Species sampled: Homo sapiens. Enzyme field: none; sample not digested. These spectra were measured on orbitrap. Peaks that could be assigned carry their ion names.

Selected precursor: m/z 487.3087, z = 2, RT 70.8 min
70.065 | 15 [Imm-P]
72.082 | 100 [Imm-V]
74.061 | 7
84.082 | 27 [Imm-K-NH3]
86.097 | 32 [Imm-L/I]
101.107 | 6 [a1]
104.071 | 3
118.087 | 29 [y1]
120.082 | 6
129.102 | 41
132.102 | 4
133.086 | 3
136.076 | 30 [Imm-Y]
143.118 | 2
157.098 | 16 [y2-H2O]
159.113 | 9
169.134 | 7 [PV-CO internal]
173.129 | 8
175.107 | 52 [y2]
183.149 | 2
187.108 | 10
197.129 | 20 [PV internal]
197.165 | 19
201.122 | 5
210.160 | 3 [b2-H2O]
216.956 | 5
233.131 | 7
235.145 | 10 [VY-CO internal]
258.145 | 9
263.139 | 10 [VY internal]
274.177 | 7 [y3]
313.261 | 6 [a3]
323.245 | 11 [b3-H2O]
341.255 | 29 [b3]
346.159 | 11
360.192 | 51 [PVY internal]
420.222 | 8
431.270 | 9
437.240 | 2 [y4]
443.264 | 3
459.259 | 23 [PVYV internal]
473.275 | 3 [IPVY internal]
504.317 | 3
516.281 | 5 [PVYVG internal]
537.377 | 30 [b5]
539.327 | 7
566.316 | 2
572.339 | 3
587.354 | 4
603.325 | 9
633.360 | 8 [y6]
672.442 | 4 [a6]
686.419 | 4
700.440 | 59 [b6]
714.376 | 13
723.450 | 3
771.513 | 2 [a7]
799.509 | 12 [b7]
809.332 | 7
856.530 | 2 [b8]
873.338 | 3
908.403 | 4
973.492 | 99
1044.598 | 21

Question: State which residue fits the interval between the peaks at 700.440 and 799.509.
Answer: Peak-to-peak difference 99.069; matches valine (V), residue mass 99.068.

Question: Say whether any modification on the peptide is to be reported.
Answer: None.

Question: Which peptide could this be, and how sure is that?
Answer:
  KVIPVYVGV (very strong)

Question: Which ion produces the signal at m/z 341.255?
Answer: That peak, m/z 341.255, is b3: the first 3 residues (KVI), charge 1+.

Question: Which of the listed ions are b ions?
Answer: b3, b5, b6, b7 and b8.

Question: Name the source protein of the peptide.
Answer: Krev interaction trapped protein 1 (KRIT1, O00522), residues 654 to 662.

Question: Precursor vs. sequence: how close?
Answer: Expected m/z 487.3077; deviation +2.1 ppm.